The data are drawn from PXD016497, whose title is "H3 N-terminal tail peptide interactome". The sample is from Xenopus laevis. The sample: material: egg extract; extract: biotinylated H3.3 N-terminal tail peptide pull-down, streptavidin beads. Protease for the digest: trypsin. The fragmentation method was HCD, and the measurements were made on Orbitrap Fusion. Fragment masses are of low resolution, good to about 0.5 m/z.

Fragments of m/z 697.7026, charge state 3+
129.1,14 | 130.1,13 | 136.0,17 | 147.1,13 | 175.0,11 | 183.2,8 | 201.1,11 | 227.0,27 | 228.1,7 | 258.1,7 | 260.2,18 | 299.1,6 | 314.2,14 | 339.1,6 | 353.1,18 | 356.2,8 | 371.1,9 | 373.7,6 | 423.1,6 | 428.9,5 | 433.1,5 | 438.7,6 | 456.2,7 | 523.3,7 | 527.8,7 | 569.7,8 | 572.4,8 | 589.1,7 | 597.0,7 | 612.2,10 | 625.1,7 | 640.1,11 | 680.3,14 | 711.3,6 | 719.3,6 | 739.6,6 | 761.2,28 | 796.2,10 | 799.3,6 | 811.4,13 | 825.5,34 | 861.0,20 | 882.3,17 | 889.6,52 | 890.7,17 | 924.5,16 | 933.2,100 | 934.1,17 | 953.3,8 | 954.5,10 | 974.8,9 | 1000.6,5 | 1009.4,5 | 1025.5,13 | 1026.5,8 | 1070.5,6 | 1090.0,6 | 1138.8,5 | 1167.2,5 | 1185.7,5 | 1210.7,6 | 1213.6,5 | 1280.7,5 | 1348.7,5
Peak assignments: y1-H2O (129.1), immonium Y (136.0), y1 (147.1), b2 (227.0), y2 (260.2), b3 (314.2), b4-H2O (353.1), b4 (371.1), y5 (680.3), y13++ (761.2), y6 (811.4), y14++ (825.5), y15++ (861.0), y7 (882.3), y16++ (889.6), y17++ (933.2), y8 (953.3), b10 (1025.5), b10 iso1 (1026.5), b13 (1280.7)
Candidate: (ac)-ALSGAEGLRQLAAMYEQLK
Probability: 0.99
Chemical formula: C91H151N25O29S
Monoisotopic mass: 2090.0830 Da
Backbone bonds with an ion: 12 of 18